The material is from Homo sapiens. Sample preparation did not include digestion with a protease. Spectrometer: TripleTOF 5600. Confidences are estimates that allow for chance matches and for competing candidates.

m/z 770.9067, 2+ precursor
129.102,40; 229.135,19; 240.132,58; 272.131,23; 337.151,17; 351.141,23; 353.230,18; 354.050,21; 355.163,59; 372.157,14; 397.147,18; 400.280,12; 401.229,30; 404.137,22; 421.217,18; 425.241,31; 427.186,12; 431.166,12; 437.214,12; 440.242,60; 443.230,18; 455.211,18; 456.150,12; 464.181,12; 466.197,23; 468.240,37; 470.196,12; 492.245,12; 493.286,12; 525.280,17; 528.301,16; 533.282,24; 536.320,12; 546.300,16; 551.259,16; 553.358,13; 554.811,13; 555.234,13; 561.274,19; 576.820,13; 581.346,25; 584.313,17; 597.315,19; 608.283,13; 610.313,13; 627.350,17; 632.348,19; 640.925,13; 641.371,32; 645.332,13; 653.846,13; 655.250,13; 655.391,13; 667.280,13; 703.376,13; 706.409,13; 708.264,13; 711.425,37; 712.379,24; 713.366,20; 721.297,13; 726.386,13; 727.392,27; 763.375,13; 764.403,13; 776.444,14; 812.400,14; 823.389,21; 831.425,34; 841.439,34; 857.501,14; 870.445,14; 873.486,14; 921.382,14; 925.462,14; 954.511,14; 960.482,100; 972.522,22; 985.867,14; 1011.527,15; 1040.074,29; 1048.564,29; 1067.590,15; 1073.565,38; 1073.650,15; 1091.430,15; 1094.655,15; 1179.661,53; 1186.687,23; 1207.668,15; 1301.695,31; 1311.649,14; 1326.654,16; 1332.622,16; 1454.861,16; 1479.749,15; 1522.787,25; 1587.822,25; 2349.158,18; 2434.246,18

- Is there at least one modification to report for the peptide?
  Yes, the peptide bears cyclisation to pyroglutamate on the N-terminus.

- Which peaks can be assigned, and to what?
  - 632.35: y6
- 703.38: y7 +A
- 831.43: y8 +Q
- 960.48: y9 +E
- 1073.57: y10 +L
- 1186.69: y11 +I
- 1301.70: y12 +D
- 240.13: b2 +[Gln->pyro-Glu]-QK
- 355.16: b3 +D
- 468.24: b4 +I
- 581.35: b5 +L
- 533.28: b9^2
- 1207.67: b11 +AA
- 653.85: b12^2 +V
- 528.30: y10-H2O^2
- 706.41: y13-H2O^2
- 337.15: b3-H2O
- 1048.56: b9-NH3
- 645.33: b12-NH3^2
- 1179.66: a11

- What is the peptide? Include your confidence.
  - [Gln->pyro-Glu]-QKDILEQARAAVDT [99%]

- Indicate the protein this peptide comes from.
  HLA class II histocompatibility antigen, DRB1 beta chain (HLA-DRB1, P01911), residues 93 to 106.

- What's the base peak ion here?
  Identity of m/z 960.482: y9 - the last 9 residues (EQARAAVDT), charge 1+.

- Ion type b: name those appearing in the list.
  b2, b3, b4, b5, b9, b11 and b12.